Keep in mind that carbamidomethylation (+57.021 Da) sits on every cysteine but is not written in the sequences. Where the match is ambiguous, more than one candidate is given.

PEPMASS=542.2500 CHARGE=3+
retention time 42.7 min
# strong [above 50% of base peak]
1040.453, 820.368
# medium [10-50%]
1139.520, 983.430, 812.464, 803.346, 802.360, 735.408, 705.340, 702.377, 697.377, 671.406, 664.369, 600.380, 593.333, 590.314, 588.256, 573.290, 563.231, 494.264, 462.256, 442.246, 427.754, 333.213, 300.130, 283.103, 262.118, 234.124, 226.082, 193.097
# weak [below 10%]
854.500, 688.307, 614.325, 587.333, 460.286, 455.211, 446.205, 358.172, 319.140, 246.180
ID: GNQWVGYDDQESVK, almost certain, 99%
Modifications: none
Chemical formula: C70H101N19O26
Monoisotopic mass: 1623.7165 Da
Precursor mass error: +7.2 ppm
Intensity explained: 53%
Bonds covered: 10 of 13
Protein: Chitinase-3-like protein 1 (CHI3L1, P36222)
Protein positions: 322-335
Observed mass: 1623.728 Da
Labelled peaks: y2 = 246.180, y3 = 333.213, y4 = 462.256, y5 = 590.314, y6 = 705.340, y7 = 820.368, y8 = 983.430, y9 = 1040.453, y10 = 1139.520, b3 = 300.130, y5-NH3 = 573.290, y7-H2O = 802.360, y7-NH3 = 803.346, b3-NH3 = 283.103

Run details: In terms of species, the sample is from Homo sapiens. Sample conditions: material: exosomes (extracellular vesicles) from AML blasts; clinical group: acute myeloid leukemia; method: LC-MS/MS, Q Exactive. Digestion enzyme: trypsin. Ions fragmented via HCD.